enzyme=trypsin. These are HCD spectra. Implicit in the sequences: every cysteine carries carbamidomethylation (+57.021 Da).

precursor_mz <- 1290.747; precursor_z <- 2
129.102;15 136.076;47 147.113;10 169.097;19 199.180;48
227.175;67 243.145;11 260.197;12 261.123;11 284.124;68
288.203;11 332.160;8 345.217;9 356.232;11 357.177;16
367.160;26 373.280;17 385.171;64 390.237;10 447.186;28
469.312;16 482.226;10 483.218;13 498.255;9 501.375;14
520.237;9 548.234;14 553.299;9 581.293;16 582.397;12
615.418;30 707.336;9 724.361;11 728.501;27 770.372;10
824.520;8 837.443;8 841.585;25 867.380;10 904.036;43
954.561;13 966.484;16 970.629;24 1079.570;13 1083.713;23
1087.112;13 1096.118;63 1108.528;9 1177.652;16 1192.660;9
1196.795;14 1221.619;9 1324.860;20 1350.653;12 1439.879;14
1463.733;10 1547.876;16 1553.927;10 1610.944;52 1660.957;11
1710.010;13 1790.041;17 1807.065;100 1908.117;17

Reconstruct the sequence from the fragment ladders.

Precursor neutral mass is 2579.479 Da (m/z 1290.747, charge state 2+).

y ladder (C-terminus first), start = water + proton (19.018):
y1 147.113: +128.095 = K
y2 260.197: +113.084 = L/I
y3 373.280: +113.083 = L/I
y4 501.375: +128.095 = K
y5 615.418: +114.043 = N
y6 728.501: +113.083 = L/I
y7 841.585: +113.084 = L/I
y8 970.629: +129.044 = E
y9 1083.713: +113.084 = L/I
y10 1196.795: +113.082 = L/I
y11 1324.860: +128.065 = Q
y12 1439.879: +115.019 = D
y13 1553.927: +114.048 = N
y14 1610.944: +57.017 = G
y15 1710.010: +99.066 = V
y16 1807.065: +97.055 = P
y17 1908.117: +101.052 = T
Delta mass, final y ion to intact peptide (MH+): 672.37 = residues left unassigned

b-ion ladder, read starting at the N-terminus, from a single proton (1.007):
b2 227.175: +226.168 = tentatively L/I + L/I
b3 390.237: +163.062 = Y

Given the precursor mass, the b ion at 390.237 and the y ion at 1908.117 break bonds that are 283.14 apart: a gap that could be P + W

So far the sequence reads [gap 226.168]Y[gap 283.14]TPVGNDQLLELLNKLLK, with masses in place of the unread parts. Leu and Ile weigh the same, so both are written L.

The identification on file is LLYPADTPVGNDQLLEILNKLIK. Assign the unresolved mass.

LL accounts for the 226.168 gap (calc. 226.168).
PAD accounts for the 283.14 gap (calc. 283.117).
The whole peptide comes to 2579.457 Da, against 2579.479 measured.

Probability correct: 90%
Fragment annotation: y1+ = 147.113, y2+ = 260.197, y3+ = 373.280, y4+ = 501.375, y5+ = 615.418, y6+ = 728.501, y7+ = 841.585, y8+ = 970.629, y9+ = 1083.713, y10+ = 1196.795, y11+ = 1324.860, y12+ = 1439.879, y13+ = 1553.927, y14+ = 1610.944, y15+ = 1710.010, y16+ = 1807.065, y16++ = 904.036, y17+ = 1908.117, y17++ = 954.561, y20++ = 1096.118, y21++ = 1177.652, b2+ = 227.175, b3+ = 390.237, y1-H2O+ = 129.102, y16-NH3+ = 1790.041, y20-H2O++ = 1087.112, a2+ = 199.180, int. PA = 169.097, int. NK = 243.145, int. YP = 261.123, int. PAD = 284.124, int. YPA = 332.160, int. DQL = 357.177, int. PADT = 385.171, int. YPAD = 447.186, int. ILNK = 469.312, int. PADTP = 482.226, int. PVGND = 483.218, int. PADTPV = 581.293, immonium Y = 136.076